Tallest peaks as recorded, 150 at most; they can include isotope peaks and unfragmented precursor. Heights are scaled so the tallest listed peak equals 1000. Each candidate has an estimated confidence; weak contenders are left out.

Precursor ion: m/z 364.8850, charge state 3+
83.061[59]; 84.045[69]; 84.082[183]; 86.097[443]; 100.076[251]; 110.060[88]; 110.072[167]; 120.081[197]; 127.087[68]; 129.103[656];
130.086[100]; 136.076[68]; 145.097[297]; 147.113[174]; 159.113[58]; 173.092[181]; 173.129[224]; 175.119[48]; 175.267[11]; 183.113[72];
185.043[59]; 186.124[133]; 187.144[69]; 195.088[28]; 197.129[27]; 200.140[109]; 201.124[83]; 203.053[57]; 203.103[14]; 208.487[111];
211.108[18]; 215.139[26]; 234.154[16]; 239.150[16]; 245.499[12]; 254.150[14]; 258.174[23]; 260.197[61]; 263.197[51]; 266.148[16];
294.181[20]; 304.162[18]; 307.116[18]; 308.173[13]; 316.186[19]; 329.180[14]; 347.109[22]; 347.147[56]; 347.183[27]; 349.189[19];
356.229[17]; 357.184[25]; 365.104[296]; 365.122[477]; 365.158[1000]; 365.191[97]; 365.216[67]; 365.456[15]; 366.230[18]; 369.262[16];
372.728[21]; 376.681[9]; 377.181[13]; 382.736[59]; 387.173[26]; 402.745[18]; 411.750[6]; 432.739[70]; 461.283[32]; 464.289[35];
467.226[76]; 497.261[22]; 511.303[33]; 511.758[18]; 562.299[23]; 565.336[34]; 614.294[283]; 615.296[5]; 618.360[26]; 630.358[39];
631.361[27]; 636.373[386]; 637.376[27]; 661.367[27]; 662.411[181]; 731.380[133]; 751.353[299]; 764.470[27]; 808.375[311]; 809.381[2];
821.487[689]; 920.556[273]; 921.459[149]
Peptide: ATVGKATGFLK (99%)
Formula: C50H85N13O14; Calculated mass: 1091.6339 Da; Mass error: -0.7 ppm; Backbone bonds with an ion: 9 of 10; Species: Homo sapiens; Order not shown by the fragments: G8-F9
Annotation:
mz,ion
147.113,y1
260.197,y2
464.289,y4
565.336,y5
636.373,y6
764.470,y7
382.736,y7++
821.487,y8
920.556,y9
511.303,y10++
173.092,b2
329.180,b4
129.103,y1-H2O
130.086,y1-NH3
618.360,y6-H2O
254.150,b3-H2O
145.097,a2
356.229,VGKA internal
377.181,ATGF internal
84.082,immonium K-NH3
86.097,immonium L/I
120.081,immonium F
637.376,y6 iso1

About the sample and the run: Taxon: Homo sapiens. Sample conditions: material: lung tumor tissue; clinical group: non-small cell lung carcinoma; extract: MHC class I immunoprecipitation (W6/32), eluted peptides. No digest: the peptides were measured without adding a protease. Spectrometer: orbitrap.